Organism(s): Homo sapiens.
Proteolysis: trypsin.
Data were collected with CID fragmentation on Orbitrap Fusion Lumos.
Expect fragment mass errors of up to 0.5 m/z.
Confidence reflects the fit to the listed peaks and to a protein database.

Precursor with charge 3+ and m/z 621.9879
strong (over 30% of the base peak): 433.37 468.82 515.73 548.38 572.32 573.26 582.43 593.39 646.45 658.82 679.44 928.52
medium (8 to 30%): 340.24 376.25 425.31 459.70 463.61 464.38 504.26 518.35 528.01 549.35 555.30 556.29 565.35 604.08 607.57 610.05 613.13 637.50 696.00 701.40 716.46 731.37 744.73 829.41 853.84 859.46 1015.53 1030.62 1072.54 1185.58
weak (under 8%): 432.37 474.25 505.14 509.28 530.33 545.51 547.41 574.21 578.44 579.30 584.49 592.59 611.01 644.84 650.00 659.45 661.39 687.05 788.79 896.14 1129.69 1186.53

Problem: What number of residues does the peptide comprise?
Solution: 15 residues in total.

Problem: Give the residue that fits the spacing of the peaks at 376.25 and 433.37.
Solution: Gap: 57.12 | Match: glycine (G) | Residue mass: 57.02

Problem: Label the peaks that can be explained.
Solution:
m/z 376.25: y1
m/z 433.37: y2
m/z 548.38: y3
m/z 679.44: y4
m/z 340.24: y4 2+
m/z 425.31: y6 2+
m/z 468.82: y7 2+
m/z 518.35: y8 2+
m/z 582.43: y9 2+
m/z 646.45: y10 2+
m/z 696.00: y11 2+
m/z 853.84: y13 2+
m/z 474.25: b4
m/z 701.40: b6
m/z 829.41: b7
m/z 928.52: b8
m/z 1015.53: b9
m/z 1072.54: b10
m/z 1185.58: b11
m/z 593.39: b11 2+
m/z 658.82: b12 2+
m/z 716.46: b13 2+
m/z 530.33: y3-H2O
m/z 661.39: y4-H2O
m/z 509.28: y8-H2O 2+
m/z 637.50: y10-H2O 2+
m/z 687.05: y11-H2O 2+
m/z 555.30: b5-H2O
m/z 528.01: b10-H2O 2+
m/z 584.49: b11-H2O 2+
m/z 650.00: b12-H2O 2+
m/z 549.35: y3 iso1
m/z 1186.53: b11 iso1

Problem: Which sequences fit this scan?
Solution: ASEWVQQVSGLMDGK(tmt)
Est. probability: 99%

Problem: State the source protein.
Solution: Alanine--tRNA ligase, cytoplasmic (AARS1, P49588), residues 916 to 930.

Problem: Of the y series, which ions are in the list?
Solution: y1, y2, y3, y4, y6, y7, y8, y9, y10, y11 and y13.

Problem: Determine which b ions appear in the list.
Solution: b4, b6, b7, b8, b9, b10, b11, b12 and b13.